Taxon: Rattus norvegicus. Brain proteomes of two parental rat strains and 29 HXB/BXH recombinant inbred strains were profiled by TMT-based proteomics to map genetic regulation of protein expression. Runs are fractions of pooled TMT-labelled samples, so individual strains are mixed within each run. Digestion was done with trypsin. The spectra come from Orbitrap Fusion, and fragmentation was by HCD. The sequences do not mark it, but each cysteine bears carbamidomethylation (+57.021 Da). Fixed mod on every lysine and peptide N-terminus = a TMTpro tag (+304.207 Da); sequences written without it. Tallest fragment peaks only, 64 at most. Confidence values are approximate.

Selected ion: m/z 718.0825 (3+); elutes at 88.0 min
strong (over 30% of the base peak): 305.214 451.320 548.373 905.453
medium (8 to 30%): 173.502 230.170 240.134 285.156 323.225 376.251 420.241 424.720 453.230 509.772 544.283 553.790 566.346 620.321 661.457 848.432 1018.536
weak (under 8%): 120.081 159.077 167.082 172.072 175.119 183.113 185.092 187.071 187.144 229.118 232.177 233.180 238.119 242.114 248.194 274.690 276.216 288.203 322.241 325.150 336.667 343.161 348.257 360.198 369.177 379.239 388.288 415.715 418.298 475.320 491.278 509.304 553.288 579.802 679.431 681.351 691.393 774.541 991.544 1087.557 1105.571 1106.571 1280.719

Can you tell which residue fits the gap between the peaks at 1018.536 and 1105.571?
A difference of 87.035 is observed; it matches serine (S), residue mass 87.032.

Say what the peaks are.
y1 (451.320), y2 (548.373), y2(2+) (274.690), y3 (661.457), y4 (774.541), b1 (420.241), b2 (491.278), b3 (620.321), b5 (848.432), b6 (905.453), b7 (1018.536), b8 (1105.571), b8-18 (1087.557), internal SA (159.077), internal EG (187.071), internal EV (229.118), intact tag (305.214), b8 iso1 (1106.571)

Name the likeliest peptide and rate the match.
DAEVEGLSATTLLPK
ID confidence: 0.99

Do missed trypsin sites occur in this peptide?
No missed sites.

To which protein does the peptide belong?
Prenylated Rab acceptor protein 1 (Rabac1, O35394), residues 10 to 24.